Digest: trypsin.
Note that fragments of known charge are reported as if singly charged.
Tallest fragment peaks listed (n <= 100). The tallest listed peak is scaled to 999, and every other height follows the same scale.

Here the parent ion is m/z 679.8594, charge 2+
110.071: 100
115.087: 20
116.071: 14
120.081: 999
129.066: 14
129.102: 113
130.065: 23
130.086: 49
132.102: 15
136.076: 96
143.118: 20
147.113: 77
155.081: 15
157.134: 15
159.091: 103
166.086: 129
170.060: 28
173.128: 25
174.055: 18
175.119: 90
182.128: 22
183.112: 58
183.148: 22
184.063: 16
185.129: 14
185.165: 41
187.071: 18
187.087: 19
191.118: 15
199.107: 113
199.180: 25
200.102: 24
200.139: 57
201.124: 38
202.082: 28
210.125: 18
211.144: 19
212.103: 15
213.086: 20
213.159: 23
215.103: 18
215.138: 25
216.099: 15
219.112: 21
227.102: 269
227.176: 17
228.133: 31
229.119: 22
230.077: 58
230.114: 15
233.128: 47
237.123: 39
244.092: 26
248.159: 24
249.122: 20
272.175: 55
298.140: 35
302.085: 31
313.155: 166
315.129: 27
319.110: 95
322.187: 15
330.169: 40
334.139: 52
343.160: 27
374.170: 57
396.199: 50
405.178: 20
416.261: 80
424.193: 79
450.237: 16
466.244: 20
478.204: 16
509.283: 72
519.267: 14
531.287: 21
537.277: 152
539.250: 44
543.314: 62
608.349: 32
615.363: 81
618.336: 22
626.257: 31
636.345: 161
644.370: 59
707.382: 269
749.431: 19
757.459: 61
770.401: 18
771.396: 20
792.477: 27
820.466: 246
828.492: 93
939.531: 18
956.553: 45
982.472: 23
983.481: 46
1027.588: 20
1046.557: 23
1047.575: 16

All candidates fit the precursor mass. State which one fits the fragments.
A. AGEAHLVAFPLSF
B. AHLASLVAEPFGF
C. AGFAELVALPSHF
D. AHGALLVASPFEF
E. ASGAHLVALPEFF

Selected: E, ASGAHLVALPEFF.

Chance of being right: 0.99
Peaks accounted for: 120.081 -> immonium F, 227.102 -> int(PE), 707.382 -> b_8, 820.466 -> b_9, 313.155 -> y_2, 636.345 -> b_7, 537.277 -> b_6, 166.086 -> y_1, 199.107 -> int(PE-CO), 110.071 -> immonium H, 424.193 -> b_5, 509.283 -> a_6, 374.170 -> int(PEF), 396.199 -> a_5, 539.250 -> y_4, 185.165 -> int(LV-CO), 608.349 -> a_7, 213.159 -> int(LV), 1046.557 -> b_11, 183.148 -> int(LP-CO), 618.336 -> b_7-H2O, 211.144 -> int(LP), 216.099 -> b_3, 157.134 -> int(AL-CO), 322.187 -> int(AHL), 185.129 -> int(AL), 129.066 -> int(GA), 519.267 -> b_6-H2O